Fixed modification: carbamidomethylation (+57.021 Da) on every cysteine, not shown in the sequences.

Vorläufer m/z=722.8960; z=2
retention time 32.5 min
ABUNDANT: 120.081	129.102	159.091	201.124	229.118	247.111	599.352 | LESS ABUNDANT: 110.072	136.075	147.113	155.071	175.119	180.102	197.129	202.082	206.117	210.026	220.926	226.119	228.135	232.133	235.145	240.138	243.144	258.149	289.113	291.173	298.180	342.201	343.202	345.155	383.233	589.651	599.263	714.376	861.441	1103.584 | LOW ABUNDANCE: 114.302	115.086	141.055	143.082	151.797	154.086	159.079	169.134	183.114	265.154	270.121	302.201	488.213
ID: DILNKFDPVVER - 99%
Mods: none
Cleavages seen: 6 of 11
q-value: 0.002
Cleavage: one end was not made by the enzyme
Stretches of unproven order: D1-I2, N4-K5, P8-E11
Annotation: 120.081 is Imm-F; 169.134 is int PV-CO; 175.119 is y1; 197.129 is int PV; 201.124 is a2; 228.135 is int LN; 229.118 is b2; 243.144 is int NK; 342.201 is b3; 599.352 is y5; 714.376 is y6; 861.441 is y7; 1103.584 is y9

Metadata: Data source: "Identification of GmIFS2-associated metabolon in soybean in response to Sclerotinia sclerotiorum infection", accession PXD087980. The origin of the sample is Glycine max. Conditions of this sample: strain: Williams 82; material: stem; genotype: GmIFS2-YFP transgenic; treatment: Sclerotinia sclerotiorum infection; extract: anti-GFP co-immunoprecipitation. Proteolytic enzyme: trypsin. What were the spectra measured on? Q Exactive.